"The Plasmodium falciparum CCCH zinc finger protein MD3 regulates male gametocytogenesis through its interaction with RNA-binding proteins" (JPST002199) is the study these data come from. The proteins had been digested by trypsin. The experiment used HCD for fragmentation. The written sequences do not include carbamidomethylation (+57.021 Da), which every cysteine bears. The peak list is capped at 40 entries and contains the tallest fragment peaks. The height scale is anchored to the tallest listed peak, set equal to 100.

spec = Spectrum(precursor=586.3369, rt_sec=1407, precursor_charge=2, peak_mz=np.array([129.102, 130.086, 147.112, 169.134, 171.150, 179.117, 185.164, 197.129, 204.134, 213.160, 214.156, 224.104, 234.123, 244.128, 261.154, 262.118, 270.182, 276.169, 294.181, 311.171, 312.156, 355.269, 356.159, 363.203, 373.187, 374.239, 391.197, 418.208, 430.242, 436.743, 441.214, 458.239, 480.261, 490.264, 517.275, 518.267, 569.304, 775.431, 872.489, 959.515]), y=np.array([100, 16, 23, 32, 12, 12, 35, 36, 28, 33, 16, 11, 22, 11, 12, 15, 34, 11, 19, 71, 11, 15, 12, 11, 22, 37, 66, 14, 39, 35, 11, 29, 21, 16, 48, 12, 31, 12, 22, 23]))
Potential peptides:
#1 KDVGGDIILNK (confidence 90%)
PTMs: none
Share of listed intensity explained: 19%
Backbone bonds with an ion: 4 of 10
Residues the ladder does not order: K1-D2, V3-I8
Matched peaks:
147.11  y1
261.15  y2
374.24  y3
244.13  b2
129.10  y1-H2O
130.09  y1-NH3